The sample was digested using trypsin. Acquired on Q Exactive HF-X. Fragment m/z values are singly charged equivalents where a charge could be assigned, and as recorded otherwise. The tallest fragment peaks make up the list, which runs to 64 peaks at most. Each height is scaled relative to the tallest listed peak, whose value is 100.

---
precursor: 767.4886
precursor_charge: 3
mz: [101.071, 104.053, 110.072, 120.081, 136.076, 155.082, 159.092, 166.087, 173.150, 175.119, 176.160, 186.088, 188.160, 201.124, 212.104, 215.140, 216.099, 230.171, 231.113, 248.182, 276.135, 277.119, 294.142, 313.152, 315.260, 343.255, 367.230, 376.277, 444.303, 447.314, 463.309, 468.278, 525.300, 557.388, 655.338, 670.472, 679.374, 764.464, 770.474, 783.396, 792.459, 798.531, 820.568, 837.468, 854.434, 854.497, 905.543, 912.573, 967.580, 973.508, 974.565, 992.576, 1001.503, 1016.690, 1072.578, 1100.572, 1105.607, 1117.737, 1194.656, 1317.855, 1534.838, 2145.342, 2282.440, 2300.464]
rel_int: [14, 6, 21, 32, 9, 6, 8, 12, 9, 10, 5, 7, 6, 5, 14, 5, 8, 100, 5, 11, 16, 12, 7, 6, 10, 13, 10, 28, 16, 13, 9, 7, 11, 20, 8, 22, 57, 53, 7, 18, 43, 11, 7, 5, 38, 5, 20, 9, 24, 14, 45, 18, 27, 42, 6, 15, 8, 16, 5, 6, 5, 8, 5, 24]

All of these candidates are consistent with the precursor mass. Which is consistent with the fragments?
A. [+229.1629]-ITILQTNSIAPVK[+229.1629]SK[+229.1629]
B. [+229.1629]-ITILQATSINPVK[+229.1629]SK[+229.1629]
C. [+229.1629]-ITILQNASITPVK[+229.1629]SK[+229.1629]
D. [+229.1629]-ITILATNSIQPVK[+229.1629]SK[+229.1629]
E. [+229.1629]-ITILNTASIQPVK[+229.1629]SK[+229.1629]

Option: C; peptide: [+229.1629]-ITILQNASITPVK[+229.1629]SK[+229.1629]. Per candidate, the matched b and y ions number 9 for A, 9 for B, 12 for C, 8 for D and 8 for E.

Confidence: 99%
Annotated peaks:
Q immonium 101.071
intact tag 230.171
a1 315.260
b1 343.255
y1 376.277
b2 444.303
y2 463.309
b3 557.388
b4 670.472
b5 798.531
y3 820.568
b6 912.573
y5 1016.690
y6 1117.737
y8 1317.855
precursor 2300.464